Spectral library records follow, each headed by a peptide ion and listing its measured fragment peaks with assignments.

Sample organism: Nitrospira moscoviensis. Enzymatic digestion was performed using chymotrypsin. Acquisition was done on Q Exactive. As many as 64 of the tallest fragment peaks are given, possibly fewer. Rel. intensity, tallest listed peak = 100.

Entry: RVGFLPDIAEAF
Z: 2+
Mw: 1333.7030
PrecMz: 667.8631
mz_values: [101.0718,102.0556,104.0536,110.0719,120.0812,129.1026,130.0655,132.1023,136.0759,155.0819,157.1340,159.0925,166.0866,169.1341,173.0925,173.1287,174.0862,183.0767,183.1497,185.1293,187.1445,188.0709,191.1183,197.1286,201.0875,201.1238,202.0816,205.0975,213.0872,215.1396,226.1202,228.1358,237.1238,240.1359,243.1347,245.1862,272.1245,285.0103,297.1549,298.1783,315.1673,326.1720,345.1040,359.0291,393.2177,397.2098,398.2041,416.2141,435.7638,449.7614,460.2673,485.2813,526.2519,545.3563,573.3521,768.4090,785.4315,898.5151,941.5605,969.5544,1070.6027,1098.5970,1141.6379,1169.6267]
intensity_values: [3,30,4,4,52,34,3,11,6,5,4,3,72,3,10,5,3,5,3,5,13,11,5,4,31,6,6,5,25,7,3,3,31,3,4,7,6,3,3,4,6,9,5,15,4,3,8,4,5,5,7,4,4,11,33,3,100,26,12,26,15,21,4,3]
assignment: [null,"imm. E",null,null,"imm. F",null,null,null,null,null,"internal-IA-28",null,"y1",null,"internal-AE-28",null,null,"internal-AE-18",null,"internal-IA",null,null,null,null,"internal-AE",null,null,"internal-GF","internal-PD",null,null,null,"y2",null,null,null,"internal-AEA",null,null,null,null,"internal-LPD",null,null,"b7^2+","internal-PDIA",null,null,null,"b8^2+","b4","b9^2+","internal-PDIAE","a5","b5","b7-17","b7","b8","a9","b9","a10","b10","a11","b11"]
Chance of being right: 0.99

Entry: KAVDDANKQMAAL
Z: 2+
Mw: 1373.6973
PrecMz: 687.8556
mz_values: [101.0717,101.1080,104.0536,110.0718,112.0874,115.0870,129.1026,132.1022,143.0819,155.1182,157.0978,157.1094,173.1288,175.0906,182.1290,183.1131,183.1495,186.0879,200.1400,201.1247,203.0853,203.1394,226.1189,244.1283,260.1074,274.1233,281.1975,299.2081,314.1161,414.2362,457.2401,465.7566,476.7497,485.7522,511.2492,513.2748,521.2699,529.2628,530.2751,540.2733,541.2326,548.7877,558.2635,586.7919,600.2996,621.8148,630.3270,671.3116,678.3566,697.3196,702.3928,714.3450,731.3700,732.3645,815.4785,824.3951,842.4329,855.4052,902.4344,952.4846,970.4902,973.4449,1017.4814,1217.6035]
intensity_values: [13,8,8,4,4,8,100,11,8,10,9,7,10,7,5,6,8,6,10,4,8,13,9,6,4,6,8,12,4,8,4,4,5,4,4,4,4,7,5,4,4,5,18,4,5,7,20,8,13,4,4,8,11,5,13,4,11,5,4,5,4,4,4,4]
assignment: ["imm. Q","a1","imm. M",null,null,null,null,"y1",null,null,null,null,null,null,"b2-18","b2-17",null,null,"b2",null,null,"y2",null,null,null,"internal-MAA","b3-18","b3",null,"b4",null,null,"b9-18^2+","b9^2+","b5-18",null,null,"b5",null,null,null,null,null,"b11^2+","b6",null,null,null,null,"b7-17",null,"b7",null,null,null,null,"b8",null,null,"b9-18","b9",null,null,null]
Chance of being right: 0.99